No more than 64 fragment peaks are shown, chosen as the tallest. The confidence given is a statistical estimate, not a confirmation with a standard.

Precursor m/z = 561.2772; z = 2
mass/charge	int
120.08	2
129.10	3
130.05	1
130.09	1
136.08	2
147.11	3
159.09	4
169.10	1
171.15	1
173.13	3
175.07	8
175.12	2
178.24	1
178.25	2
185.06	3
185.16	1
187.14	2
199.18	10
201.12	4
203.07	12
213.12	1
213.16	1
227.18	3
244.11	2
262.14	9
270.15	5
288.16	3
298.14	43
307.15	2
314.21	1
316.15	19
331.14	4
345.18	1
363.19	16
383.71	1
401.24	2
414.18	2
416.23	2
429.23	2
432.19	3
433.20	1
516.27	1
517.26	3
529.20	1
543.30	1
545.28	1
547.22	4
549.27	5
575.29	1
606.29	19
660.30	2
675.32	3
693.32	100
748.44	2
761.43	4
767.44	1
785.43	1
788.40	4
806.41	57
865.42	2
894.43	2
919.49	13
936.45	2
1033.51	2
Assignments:
- 147.11: y1+ +K
- 262.14: y2+ +D
- 363.19: y3+ +T
- 549.27: y4+ +W
- 606.29: y5+ +G
- 693.32: y6+ +S
- 806.41: y7+ +I
- 919.49: y8+ +L
- 203.07: b2+ +DS
- 316.15: b3+ +L
- 429.23: b4+ +I
- 516.27: b5+ +S
- 129.10: y1-H2O+
- 130.09: y1-NH3+
- 345.18: y3-H2O+
- 675.32: y6-H2O+
- 788.40: y7-H2O+
- 185.06: b2-H2O+
- 298.14: b3-H2O+
- 175.07: a2+
- 288.16: a3+
- 401.24: a4+
- 173.13: internal SL-CO
- 199.18: internal LI-CO
- 201.12: internal SL
- 227.18: internal LI
- 244.11: internal GW
- 314.21: internal SLI
- 331.14: internal SGW
- 432.19: internal SGWT
- 159.09: immonium W
Possible identities:
  DSLISGWTDK: almost certain, 99%
Modified residues: none; Monoisotopic mass: 1120.5401 Da; Error: -0.2 ppm; Explained intensity: 86%; Bonds covered: 8 of 9; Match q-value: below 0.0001; Protein: Phosphoethanolamine N-methyltransferase 2 (pmt-2, Q22993); Organism: Caenorhabditis elegans

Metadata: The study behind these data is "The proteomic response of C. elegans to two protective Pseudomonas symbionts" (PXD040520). The sample analysed here came from Caenorhabditis elegans. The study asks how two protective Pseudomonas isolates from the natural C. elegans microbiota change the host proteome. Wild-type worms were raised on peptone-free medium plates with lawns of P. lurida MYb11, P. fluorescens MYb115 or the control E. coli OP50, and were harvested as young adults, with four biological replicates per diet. Sample details: material: whole body; genotype: wild type; treatment: Pseudomonas lurida MYb11; time: 12 h post L4 (young adult); medium: peptone-free medium plates. The protease here was trypsin. Tandem mass spectra were obtained on Orbitrap Fusion Lumos by means of HCD fragmentation.